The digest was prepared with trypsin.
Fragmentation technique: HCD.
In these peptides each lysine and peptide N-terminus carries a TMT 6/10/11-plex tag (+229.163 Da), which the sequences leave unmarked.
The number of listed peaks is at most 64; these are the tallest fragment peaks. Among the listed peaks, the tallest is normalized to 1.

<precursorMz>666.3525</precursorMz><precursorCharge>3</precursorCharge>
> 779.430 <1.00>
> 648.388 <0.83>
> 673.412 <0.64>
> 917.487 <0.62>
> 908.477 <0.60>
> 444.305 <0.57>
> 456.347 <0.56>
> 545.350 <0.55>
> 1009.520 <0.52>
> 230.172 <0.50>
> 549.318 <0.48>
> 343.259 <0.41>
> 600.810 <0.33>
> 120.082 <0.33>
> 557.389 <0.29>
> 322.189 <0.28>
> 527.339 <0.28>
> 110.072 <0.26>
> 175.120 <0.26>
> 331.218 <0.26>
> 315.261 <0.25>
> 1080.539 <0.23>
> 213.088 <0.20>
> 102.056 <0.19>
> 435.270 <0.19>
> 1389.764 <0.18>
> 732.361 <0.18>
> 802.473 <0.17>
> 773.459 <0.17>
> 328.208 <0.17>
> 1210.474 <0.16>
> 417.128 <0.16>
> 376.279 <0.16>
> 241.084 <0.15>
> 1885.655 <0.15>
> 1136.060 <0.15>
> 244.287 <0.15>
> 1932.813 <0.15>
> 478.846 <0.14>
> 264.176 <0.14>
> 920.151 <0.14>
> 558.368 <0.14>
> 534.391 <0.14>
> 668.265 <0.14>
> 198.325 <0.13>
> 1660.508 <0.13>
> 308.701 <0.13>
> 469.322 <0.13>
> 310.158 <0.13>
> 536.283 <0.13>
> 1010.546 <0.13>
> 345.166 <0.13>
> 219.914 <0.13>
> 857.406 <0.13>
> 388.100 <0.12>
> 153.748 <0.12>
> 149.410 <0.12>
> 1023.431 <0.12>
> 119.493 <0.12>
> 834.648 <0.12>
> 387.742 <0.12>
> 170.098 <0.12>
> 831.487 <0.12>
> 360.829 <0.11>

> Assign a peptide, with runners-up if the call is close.
#1 TITQEDATEMVNLFR | near certain, 99%

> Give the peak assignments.
imm. E at 102.056 | imm. F at 120.082 | y1 at 175.120 | tag ion at 230.172 | y2 at 322.189 | b1 at 331.218 | y3 at 435.270 | b2 at 444.305 | b3-18 at 527.339 | b3 at 545.350 | y4 at 549.318 | y5 at 648.388 | b4 at 673.412 | y6 at 779.430 | y7 at 908.477 | b6 at 917.487 | y8 at 1009.520